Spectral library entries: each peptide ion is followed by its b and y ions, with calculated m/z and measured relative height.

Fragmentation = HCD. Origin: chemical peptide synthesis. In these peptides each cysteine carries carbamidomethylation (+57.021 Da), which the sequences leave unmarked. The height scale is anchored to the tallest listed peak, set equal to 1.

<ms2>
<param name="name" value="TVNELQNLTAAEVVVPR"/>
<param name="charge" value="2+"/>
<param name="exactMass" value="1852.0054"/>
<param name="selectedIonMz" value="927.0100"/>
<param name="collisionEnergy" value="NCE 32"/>
<ms2>
<peak mz="175.119" intensity="0.110" assignment="y1"/>
<peak mz="201.123" intensity="0.200" assignment="b2"/>
<peak mz="272.172" intensity="0.780" assignment="y2"/>
<peak mz="315.166" intensity="0.250" assignment="b3"/>
<peak mz="371.240" intensity="0.440" assignment="y3"/>
<peak mz="444.209" intensity="0.390" assignment="b4"/>
<peak mz="470.309" intensity="0.200" assignment="y4"/>
<peak mz="557.293" intensity="0.100" assignment="b5"/>
<peak mz="569.377" intensity="0.310" assignment="y5"/>
<peak mz="685.352" intensity="0.060" assignment="b6"/>
<peak mz="698.420" intensity="0.200" assignment="y6"/>
<peak mz="769.457" intensity="0.350" assignment="y7"/>
<peak mz="799.394" intensity="0.040" assignment="b7"/>
<peak mz="840.494" intensity="0.460" assignment="y8"/>
<peak mz="912.479" intensity="0.070" assignment="b8"/>
<peak mz="941.541" intensity="1.000" assignment="y9"/>
<peak mz="1054.625" intensity="0.330" assignment="y10"/>
<peak mz="1168.668" intensity="0.600" assignment="y11"/>
<peak mz="1296.727" intensity="0.570" assignment="y12"/>
<peak mz="1409.811" intensity="0.200" assignment="y13"/>
<peak mz="1538.854" intensity="0.060" assignment="y14"/>
<peak mz="1652.897" intensity="0.040" assignment="y15"/>
</ms2>
</ms2>

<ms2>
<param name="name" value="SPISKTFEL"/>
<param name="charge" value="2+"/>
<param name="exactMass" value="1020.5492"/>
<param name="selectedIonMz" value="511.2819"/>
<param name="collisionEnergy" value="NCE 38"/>
<ms2>
<peak mz="132.102" intensity="0.570" assignment="y1"/>
<peak mz="185.092" intensity="1.000" assignment="b2"/>
<peak mz="261.145" intensity="0.140" assignment="y2"/>
<peak mz="298.176" intensity="0.300" assignment="b3"/>
<peak mz="319.181" intensity="0.020" assignment="y5++"/>
<peak mz="381.213" intensity="0.020" assignment="b7++"/>
<peak mz="385.208" intensity="0.120" assignment="b4"/>
<peak mz="408.213" intensity="0.070" assignment="y3"/>
<peak mz="419.239" intensity="0.010" assignment="y7++"/>
<peak mz="467.766" intensity="0.180" assignment="y8++"/>
<peak mz="509.261" intensity="0.050" assignment="y4"/>
<peak mz="513.303" intensity="0.060" assignment="b5"/>
<peak mz="614.351" intensity="0.090" assignment="b6"/>
<peak mz="637.356" intensity="0.190" assignment="y5"/>
<peak mz="724.388" intensity="0.660" assignment="y6"/>
<peak mz="761.419" intensity="0.030" assignment="b7"/>
<peak mz="837.472" intensity="0.230" assignment="y7"/>
<peak mz="890.462" intensity="0.030" assignment="b8"/>
<peak mz="934.524" intensity="0.020" assignment="y8"/>
</ms2>
</ms2>

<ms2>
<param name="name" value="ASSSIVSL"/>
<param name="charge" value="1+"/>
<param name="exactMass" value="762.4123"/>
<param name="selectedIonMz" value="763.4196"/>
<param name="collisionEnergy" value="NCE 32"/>
<ms2>
<peak mz="132.102" intensity="0.061" assignment="y1"/>
<peak mz="159.076" intensity="0.515" assignment="b2"/>
<peak mz="219.134" intensity="0.485" assignment="y2"/>
<peak mz="246.108" intensity="0.151" assignment="b3"/>
<peak mz="318.202" intensity="0.212" assignment="y3"/>
<peak mz="333.140" intensity="0.879" assignment="b4"/>
<peak mz="431.286" intensity="0.030" assignment="y4"/>
<peak mz="446.225" intensity="1.000" assignment="b5"/>
<peak mz="545.293" intensity="0.212" assignment="b6"/>
<peak mz="632.325" intensity="0.061" assignment="b7"/>
</ms2>
</ms2>

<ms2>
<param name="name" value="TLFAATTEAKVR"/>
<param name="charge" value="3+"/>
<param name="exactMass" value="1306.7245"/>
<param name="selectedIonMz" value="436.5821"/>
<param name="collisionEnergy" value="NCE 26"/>
<ms2>
<peak mz="175.119" intensity="0.030" assignment="y1"/>
<peak mz="215.139" intensity="0.300" assignment="b2"/>
<peak mz="237.163" intensity="0.010" assignment="y4++"/>
<peak mz="274.187" intensity="0.020" assignment="y2"/>
<peak mz="352.208" intensity="0.040" assignment="y6++"/>
<peak mz="362.207" intensity="0.020" assignment="b3"/>
<peak mz="402.282" intensity="0.030" assignment="y3"/>
<peak mz="402.732" intensity="0.130" assignment="y7++"/>
<peak mz="438.251" intensity="0.350" assignment="y8++"/>
<peak mz="473.319" intensity="0.070" assignment="y4"/>
<peak mz="473.769" intensity="0.400" assignment="y9++"/>
<peak mz="547.304" intensity="1.000" assignment="y10++"/>
<peak mz="602.362" intensity="0.070" assignment="y5"/>
<peak mz="603.846" intensity="0.030" assignment="y11++"/>
<peak mz="703.410" intensity="0.110" assignment="y6"/>
<peak mz="804.457" intensity="0.110" assignment="y7"/>
<peak mz="875.495" intensity="0.130" assignment="y8"/>
<peak mz="946.532" intensity="0.030" assignment="y9"/>
</ms2>
</ms2>

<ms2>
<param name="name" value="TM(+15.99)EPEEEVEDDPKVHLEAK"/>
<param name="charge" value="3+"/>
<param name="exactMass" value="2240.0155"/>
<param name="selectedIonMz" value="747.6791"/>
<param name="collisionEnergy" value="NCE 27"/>
<ms2>
<peak mz="147.113" intensity="0.010" assignment="y1"/>
<peak mz="218.150" intensity="0.070" assignment="y2"/>
<peak mz="249.090" intensity="0.420" assignment="b2"/>
<peak mz="347.193" intensity="0.030" assignment="y3"/>
<peak mz="378.133" intensity="0.290" assignment="b3"/>
<peak mz="460.277" intensity="0.030" assignment="y4"/>
<peak mz="461.279" intensity="0.230" assignment="y8++"/>
<peak mz="518.793" intensity="0.020" assignment="y9++"/>
<peak mz="576.306" intensity="0.020" assignment="y10++"/>
<peak mz="597.336" intensity="0.040" assignment="y5"/>
<peak mz="640.828" intensity="0.020" assignment="y11++"/>
<peak mz="690.362" intensity="0.030" assignment="y12++"/>
<peak mz="696.404" intensity="0.020" assignment="y6"/>
<peak mz="754.883" intensity="0.040" assignment="y13++"/>
<peak mz="819.404" intensity="0.060" assignment="y14++"/>
<peak mz="883.926" intensity="0.040" assignment="y15++"/>
<peak mz="921.552" intensity="0.160" assignment="y8"/>
<peak mz="932.452" intensity="1.000" assignment="y16++"/>
<peak mz="996.973" intensity="0.460" assignment="y17++"/>
<peak mz="1012.444" intensity="0.020" assignment="b17++"/>
<peak mz="1036.579" intensity="0.030" assignment="y9"/>
<peak mz="1070.491" intensity="0.020" assignment="y18++"/>
<peak mz="1151.605" intensity="0.020" assignment="y10"/>
<peak mz="1280.648" intensity="0.040" assignment="y11"/>
<peak mz="1320.478" intensity="0.020" assignment="b11"/>
<peak mz="1379.717" intensity="0.020" assignment="y12"/>
</ms2>
</ms2>

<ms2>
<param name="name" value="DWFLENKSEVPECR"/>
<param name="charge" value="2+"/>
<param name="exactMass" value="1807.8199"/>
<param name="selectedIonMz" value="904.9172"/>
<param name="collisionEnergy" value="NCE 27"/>
<ms2>
<peak mz="302.114" intensity="0.333" assignment="b2"/>
<peak mz="335.150" intensity="0.167" assignment="y2"/>
<peak mz="449.182" intensity="0.417" assignment="b3"/>
<peak mz="561.245" intensity="1.000" assignment="y4"/>
<peak mz="562.266" intensity="0.250" assignment="b4"/>
<peak mz="624.288" intensity="0.083" assignment="y10++"/>
<peak mz="660.313" intensity="0.333" assignment="y5"/>
<peak mz="680.830" intensity="0.250" assignment="y11++"/>
<peak mz="691.309" intensity="0.167" assignment="b5"/>
<peak mz="754.364" intensity="0.417" assignment="y12++"/>
<peak mz="789.356" intensity="0.167" assignment="y6"/>
<peak mz="847.404" intensity="0.500" assignment="y13++"/>
<peak mz="876.388" intensity="0.667" assignment="y7"/>
<peak mz="1004.483" intensity="0.167" assignment="y8"/>
<peak mz="1118.526" intensity="0.333" assignment="y9"/>
<peak mz="1149.521" intensity="0.083" assignment="b9"/>
<peak mz="1247.568" intensity="0.250" assignment="y10"/>
<peak mz="1248.589" intensity="0.417" assignment="b10"/>
<peak mz="1360.653" intensity="0.167" assignment="y11"/>
</ms2>
</ms2>

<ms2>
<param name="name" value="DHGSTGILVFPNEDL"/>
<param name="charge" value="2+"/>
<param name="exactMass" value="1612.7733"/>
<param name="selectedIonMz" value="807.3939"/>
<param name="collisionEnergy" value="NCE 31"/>
<ms2>
<peak mz="132.102" intensity="0.050" assignment="y1"/>
<peak mz="247.129" intensity="0.070" assignment="y2"/>
<peak mz="253.093" intensity="0.080" assignment="b2"/>
<peak mz="310.115" intensity="0.040" assignment="b3"/>
<peak mz="376.171" intensity="0.030" assignment="y3"/>
<peak mz="391.196" intensity="0.010" assignment="b8++"/>
<peak mz="397.147" intensity="0.060" assignment="b4"/>
<peak mz="440.730" intensity="0.010" assignment="b9++"/>
<peak mz="490.214" intensity="0.050" assignment="y4"/>
<peak mz="498.194" intensity="0.050" assignment="b5"/>
<peak mz="555.216" intensity="0.140" assignment="b6"/>
<peak mz="587.267" intensity="1.000" assignment="y5"/>
<peak mz="668.300" intensity="0.440" assignment="b7"/>
<peak mz="734.336" intensity="0.640" assignment="y6"/>
<peak mz="781.384" intensity="0.640" assignment="b8"/>
<peak mz="880.452" intensity="0.890" assignment="b9"/>
<peak mz="946.488" intensity="0.010" assignment="y8"/>
<peak mz="1027.521" intensity="0.460" assignment="b10"/>
<peak mz="1238.616" intensity="0.010" assignment="b12"/>
</ms2>
</ms2>

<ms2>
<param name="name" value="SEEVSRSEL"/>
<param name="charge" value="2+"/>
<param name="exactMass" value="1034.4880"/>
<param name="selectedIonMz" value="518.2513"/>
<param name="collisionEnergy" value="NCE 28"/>
<ms2>
<peak mz="132.102" intensity="0.100" assignment="y1"/>
<peak mz="217.082" intensity="0.680" assignment="b2"/>
<peak mz="345.693" intensity="0.010" assignment="y6++"/>
<peak mz="346.124" intensity="0.270" assignment="b3"/>
<peak mz="445.193" intensity="0.030" assignment="b4"/>
<peak mz="452.704" intensity="0.030" assignment="b8++"/>
<peak mz="504.278" intensity="0.060" assignment="y4"/>
<peak mz="591.310" intensity="0.540" assignment="y5"/>
<peak mz="688.326" intensity="0.100" assignment="b6"/>
<peak mz="690.378" intensity="0.510" assignment="y6"/>
<peak mz="775.358" intensity="0.030" assignment="b7"/>
<peak mz="819.421" intensity="1.000" assignment="y7"/>
<peak mz="904.401" intensity="0.130" assignment="b8"/>
<peak mz="948.463" intensity="0.020" assignment="y8"/>
</ms2>
</ms2>